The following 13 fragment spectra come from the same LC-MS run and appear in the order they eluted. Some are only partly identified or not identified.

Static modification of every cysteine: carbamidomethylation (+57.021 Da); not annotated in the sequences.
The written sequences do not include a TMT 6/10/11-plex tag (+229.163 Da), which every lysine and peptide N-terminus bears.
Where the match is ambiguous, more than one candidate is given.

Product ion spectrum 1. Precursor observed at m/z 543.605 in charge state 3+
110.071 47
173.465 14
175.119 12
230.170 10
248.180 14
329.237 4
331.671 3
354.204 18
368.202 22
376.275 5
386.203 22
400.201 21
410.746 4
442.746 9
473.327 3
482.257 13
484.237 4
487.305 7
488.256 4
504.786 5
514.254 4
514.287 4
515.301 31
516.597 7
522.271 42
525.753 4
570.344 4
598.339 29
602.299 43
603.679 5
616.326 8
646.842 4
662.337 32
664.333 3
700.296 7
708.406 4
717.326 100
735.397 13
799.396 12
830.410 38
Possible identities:
  VGEM[Oxidation]HIN[Deamidated]NNAQR | very high
Matched intensity: 72%
From protein: Uncharacterized protein (CTHT_0001800, G0RZ59)
Residues: 410-421
Observed mass: 1627.793 Da
Interpreted peaks:
717.326 y6
110.071 H immonium
602.299 y5
522.271 p-CH4SO^3+
830.410 y7
662.337 b4
515.301 b3
598.339 b4-CH4SO
400.201 b5^2+
735.397 b5-CH4SO
175.119 y1
799.396 b5
230.170 tag ion
700.296 y6-NH3
487.305 a3
484.237 y8^2+
329.237 b1
488.256 y4
514.254 b7^2+

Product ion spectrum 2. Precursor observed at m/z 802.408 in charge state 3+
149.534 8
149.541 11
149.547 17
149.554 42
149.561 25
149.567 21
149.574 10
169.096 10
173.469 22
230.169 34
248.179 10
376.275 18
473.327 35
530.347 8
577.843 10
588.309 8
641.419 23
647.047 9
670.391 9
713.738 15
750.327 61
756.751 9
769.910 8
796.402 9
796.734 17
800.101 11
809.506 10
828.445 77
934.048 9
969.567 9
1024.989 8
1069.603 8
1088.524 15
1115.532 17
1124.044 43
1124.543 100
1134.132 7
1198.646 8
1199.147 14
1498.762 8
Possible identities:
  GAM[Dioxidation]NDPSTSEYEKEK | low
Observed mass: 2404.202 Da
Interpreted peaks:
828.445 y10^2+
750.327 b5
230.169 tag ion
376.275 y1
796.734 p-NH3^3+
577.843 y5^2+
796.402 p-H2O^3+

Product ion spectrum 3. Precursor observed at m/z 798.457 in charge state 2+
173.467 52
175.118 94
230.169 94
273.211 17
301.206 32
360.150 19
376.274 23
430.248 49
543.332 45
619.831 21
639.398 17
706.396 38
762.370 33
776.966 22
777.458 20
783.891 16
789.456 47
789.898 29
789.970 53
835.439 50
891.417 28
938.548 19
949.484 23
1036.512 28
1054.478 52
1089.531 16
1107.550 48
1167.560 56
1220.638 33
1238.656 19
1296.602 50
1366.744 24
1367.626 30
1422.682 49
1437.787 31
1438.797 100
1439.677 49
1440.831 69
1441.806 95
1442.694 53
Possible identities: unassigned
Observed mass: 1594.899 Da

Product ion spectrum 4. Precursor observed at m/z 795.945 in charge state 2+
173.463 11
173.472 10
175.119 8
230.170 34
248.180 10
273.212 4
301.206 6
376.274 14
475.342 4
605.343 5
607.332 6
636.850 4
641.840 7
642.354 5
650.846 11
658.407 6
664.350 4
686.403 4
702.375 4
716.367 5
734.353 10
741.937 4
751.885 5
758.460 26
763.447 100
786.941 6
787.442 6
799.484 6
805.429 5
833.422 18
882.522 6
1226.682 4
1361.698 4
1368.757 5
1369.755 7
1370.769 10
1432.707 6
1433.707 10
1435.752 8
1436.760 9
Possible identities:
  AGQSILM[Oxidation]PGTTIR at M+1 | low
  APLMSRTLSTER | very low
The evidence is split between these peptides.
Observed mass: 1589.875 Da (M+1 peak)
Interpreted peaks, taking the likeliest candidate:
763.447 p-CH4SO^2+
230.170 tag ion
175.119 y1
799.484 b6
301.206 b1
787.442 p-NH3^2+ 13C
658.407 a5
882.522 b7-CH4SO
786.941 p-NH3^2+
273.212 a1
686.403 b5

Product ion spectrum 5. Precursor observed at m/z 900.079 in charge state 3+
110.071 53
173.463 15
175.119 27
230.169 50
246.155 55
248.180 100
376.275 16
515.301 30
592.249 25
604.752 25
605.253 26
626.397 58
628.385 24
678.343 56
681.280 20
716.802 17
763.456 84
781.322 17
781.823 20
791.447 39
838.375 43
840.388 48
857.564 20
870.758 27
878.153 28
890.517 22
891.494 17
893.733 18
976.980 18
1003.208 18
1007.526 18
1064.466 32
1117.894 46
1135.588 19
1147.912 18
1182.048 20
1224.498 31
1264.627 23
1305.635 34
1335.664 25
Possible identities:
  WFDCPECHAEQEDHPLLQR at M+2 | very high
Matched intensity: 48%
From protein: CHY-type domain-containing protein (CTHT_0069860, G0SHF7)
Residues: 20-38
Observed mass: 2697.215 Da (M+2 peak)
Interpreted peaks:
763.456 y6
626.397 y5
678.343 b3
110.071 H immonium
230.169 tag ion
838.375 b4
1064.466 b6
1224.498 b7
175.119 y1
1335.664 y11
1264.627 y10
781.823 b10^2+ 13C
681.280 b8^2+
1135.588 y9
893.733 p-NH3^3+
1007.526 y8
781.322 b10^2+
716.802 b9^2+

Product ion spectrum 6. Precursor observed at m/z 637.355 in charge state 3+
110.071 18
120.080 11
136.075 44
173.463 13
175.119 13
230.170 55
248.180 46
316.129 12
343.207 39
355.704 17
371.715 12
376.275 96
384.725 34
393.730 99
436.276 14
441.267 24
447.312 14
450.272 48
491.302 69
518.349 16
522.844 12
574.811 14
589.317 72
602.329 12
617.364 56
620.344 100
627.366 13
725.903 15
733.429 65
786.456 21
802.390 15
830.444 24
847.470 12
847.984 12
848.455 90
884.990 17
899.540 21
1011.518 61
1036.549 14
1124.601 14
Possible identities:
  ELVSQIYDEAR[Deamidated]K | very low
Observed mass: 1909.043 Da
Interpreted peaks:
376.275 y1
848.455 y5
733.429 y4
1011.518 y6
230.170 tag ion
136.075 Y immonium
830.444 y5-H2O
786.456 b5
899.540 b6
1124.601 y7

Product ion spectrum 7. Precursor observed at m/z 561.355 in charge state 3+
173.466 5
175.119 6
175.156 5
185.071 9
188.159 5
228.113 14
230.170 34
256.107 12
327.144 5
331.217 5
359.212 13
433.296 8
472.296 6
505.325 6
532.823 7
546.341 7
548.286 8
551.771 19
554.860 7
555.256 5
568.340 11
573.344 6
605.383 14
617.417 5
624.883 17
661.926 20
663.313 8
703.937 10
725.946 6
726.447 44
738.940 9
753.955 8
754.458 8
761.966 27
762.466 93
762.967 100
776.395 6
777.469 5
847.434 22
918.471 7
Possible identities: unknown
Observed mass: 1681.043 Da

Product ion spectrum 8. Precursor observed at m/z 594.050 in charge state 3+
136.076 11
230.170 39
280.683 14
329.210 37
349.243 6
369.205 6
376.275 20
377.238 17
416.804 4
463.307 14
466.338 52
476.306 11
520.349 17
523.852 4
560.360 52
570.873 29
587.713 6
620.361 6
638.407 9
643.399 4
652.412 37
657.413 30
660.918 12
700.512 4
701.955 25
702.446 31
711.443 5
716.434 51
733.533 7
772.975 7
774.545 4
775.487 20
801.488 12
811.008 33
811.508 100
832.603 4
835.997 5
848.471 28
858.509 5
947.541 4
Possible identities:
  FVGSIDVVKK at M+1 | very high
Matched intensity: 30%
From protein: Homoserine dehydrogenase (CTHT_0043810, G0S8X8)
Residues: 292-301
Observed mass: 1779.128 Da (M+1 peak)
Interpreted peaks:
466.338 y4^2+
230.170 tag ion
848.471 b6
701.955 y9^2+
376.275 y1
377.238 b1
476.306 b2
733.533 y2
349.243 a1
620.361 b4
587.713 p-H2O^3+
523.852 y5^2+
416.804 y3^2+
832.603 y3
947.541 b7

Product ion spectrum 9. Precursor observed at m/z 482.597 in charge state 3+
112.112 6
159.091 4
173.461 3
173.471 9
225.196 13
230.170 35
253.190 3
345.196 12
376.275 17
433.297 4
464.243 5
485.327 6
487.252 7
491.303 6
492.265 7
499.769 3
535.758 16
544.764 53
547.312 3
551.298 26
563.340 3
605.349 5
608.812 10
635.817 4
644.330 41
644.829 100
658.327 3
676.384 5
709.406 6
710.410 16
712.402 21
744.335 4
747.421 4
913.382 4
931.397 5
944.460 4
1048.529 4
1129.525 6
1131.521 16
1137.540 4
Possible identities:
  DFIAAWDK, carrying a sodium ion in place of a proton (+21.982 Da) at an undetermined site | high
From protein: Catalase-peroxidase (katG, G0SFS6)
Residues: 704-711
Observed mass: 1444.769 Da
Interpreted peaks:
230.170 tag ion
551.298 y7^2+
376.275 y1
345.196 b1
492.265 b2
676.384 b4
605.349 b3
747.421 b5
159.091 W immonium

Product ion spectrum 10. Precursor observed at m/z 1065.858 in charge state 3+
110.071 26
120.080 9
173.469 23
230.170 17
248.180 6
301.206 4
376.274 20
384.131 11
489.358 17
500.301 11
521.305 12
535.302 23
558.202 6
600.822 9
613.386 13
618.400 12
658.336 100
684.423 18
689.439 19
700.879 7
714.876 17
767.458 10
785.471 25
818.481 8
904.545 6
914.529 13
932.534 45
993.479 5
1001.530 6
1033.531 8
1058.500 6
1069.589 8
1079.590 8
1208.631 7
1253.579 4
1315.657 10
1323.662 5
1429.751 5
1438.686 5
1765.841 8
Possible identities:
  AAQIATFHMDLPTEDDEFNEAELK at M+2 | very high
Matched intensity: 86%
From protein: Alpha-acetolactate decarboxylase (CTHT_0019020, G0S2Z2)
Residues: 204-227
Observed mass: 3194.552 Da (M+2 peak)
Interpreted peaks:
658.336 b10^2+
932.534 b7
110.071 H immonium
785.471 b6
535.302 b8^2+
376.274 y1
689.439 y4
684.423 b5
714.876 b11^2+
230.170 tag ion
489.358 y2
914.529 b7-H2O
613.386 b4
618.400 y3
384.131 HMD internal
500.301 b3
1315.657 b10
767.458 b6-H2O
120.080 F immonium
600.822 b9^2+
818.481 y5
1069.589 b8
1079.590 y7
1765.841 y13
1208.631 y8
904.545 a7
558.202 PTEDD internal
993.479 b16^2+
1438.686 y10
1323.662 y9
301.206 b1

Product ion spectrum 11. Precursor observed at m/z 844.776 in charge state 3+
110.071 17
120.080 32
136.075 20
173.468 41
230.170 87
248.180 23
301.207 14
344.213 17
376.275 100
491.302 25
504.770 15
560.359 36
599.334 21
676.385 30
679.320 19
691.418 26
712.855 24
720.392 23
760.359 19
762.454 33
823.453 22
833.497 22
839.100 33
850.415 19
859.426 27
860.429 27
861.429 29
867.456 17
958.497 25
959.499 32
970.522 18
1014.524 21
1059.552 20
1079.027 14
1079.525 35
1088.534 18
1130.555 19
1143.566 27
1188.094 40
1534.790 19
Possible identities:
  NANCAVVVYDITQAASLDK and a sodium ion in place of a proton (+21.982 Da), position not fixed by the fragments | high
From protein: GTP-binding protein ypt5 (CTHT_0073810, G0SHY4)
Residues: 90-108
Observed mass: 2531.306 Da
Interpreted peaks:
376.275 y1
230.170 tag ion
762.454 y5
839.100 p-NH3^3+
861.429 b6 13C2
860.429 b6 13C
859.426 b6
691.418 y4
491.302 y2
958.497 b7
833.497 y6
136.075 Y immonium
760.359 b5
344.213 b1

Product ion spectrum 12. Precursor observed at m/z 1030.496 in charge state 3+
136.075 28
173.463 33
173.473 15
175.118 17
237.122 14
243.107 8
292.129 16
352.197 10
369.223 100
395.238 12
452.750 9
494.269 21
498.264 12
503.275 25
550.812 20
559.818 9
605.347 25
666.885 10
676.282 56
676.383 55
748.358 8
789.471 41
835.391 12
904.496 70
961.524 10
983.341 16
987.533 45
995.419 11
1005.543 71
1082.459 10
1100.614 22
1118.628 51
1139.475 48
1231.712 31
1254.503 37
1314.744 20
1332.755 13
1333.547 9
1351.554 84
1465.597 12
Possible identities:
  IFDAIDTLLTYQNPN[Deamidated]GSCSSYEPPR at M+1 | high
Matched intensity: 83%
From protein: Terpene cyclase/mutase family member (CTHT_0027770, G0S783)
Residues: 512-536
Observed mass: 3088.466 Da (M+1 peak)
Interpreted peaks:
369.223 y3
1351.554 y12
1005.543 b7
904.496 b6
676.282 y12^2+
676.383 b4
1118.628 b8
1139.475 y10
987.533 b7-H2O
789.471 b5
1254.503 y11
1231.712 b9
136.075 Y immonium
605.347 b3
1100.614 b8-H2O
1314.744 b10-H2O
175.118 y1
292.129 YQ internal
1332.755 b10
1465.597 y13
498.264 y4
835.391 y7
995.419 y8
352.197 y3-NH3
1082.459 y9
1333.547 y12-H2O
243.107 QN internal
748.358 y6

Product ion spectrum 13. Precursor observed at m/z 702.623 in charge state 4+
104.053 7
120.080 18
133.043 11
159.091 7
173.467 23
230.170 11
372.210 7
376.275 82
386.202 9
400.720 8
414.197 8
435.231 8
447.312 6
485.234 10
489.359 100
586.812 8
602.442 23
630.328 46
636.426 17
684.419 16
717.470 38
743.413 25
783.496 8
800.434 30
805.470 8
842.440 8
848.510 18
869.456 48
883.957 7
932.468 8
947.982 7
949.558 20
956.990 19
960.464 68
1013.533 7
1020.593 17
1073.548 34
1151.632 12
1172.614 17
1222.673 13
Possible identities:
  LDGDIGCLVN[Deamidated]GAGLAMATMDIIK | high
Matched intensity: 70%
From protein: Succinate--CoA ligase [ADP-forming] subunit beta, mitochondrial (CTHT_0005390, G0RY46)
Residues: 741-763
Observed mass: 2806.463 Da
Interpreted peaks:
489.359 y2
376.275 y1
960.464 b7
630.328 b4
717.470 y4
1073.548 b8
800.434 b6
743.413 b5
602.442 y3
949.558 y6
848.510 y5
1020.593 y7
1172.614 b9
1222.673 y9
1151.632 y8
133.043 C(cam) immonium
230.170 tag ion
932.468 a7
104.053 M immonium

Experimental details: The origin of the sample is Thermochaetoides thermophila. Experimental condition: strain: CGMCC 3.17990; material: mycelium; medium: CCM medium; time: 3 days growth; temperature: 30, 50 and 55 °C mixed in one TMT set; fraction: 5. For digestion, trypsin was used. How were the spectra acquired? On Q Exactive Plus, using HCD.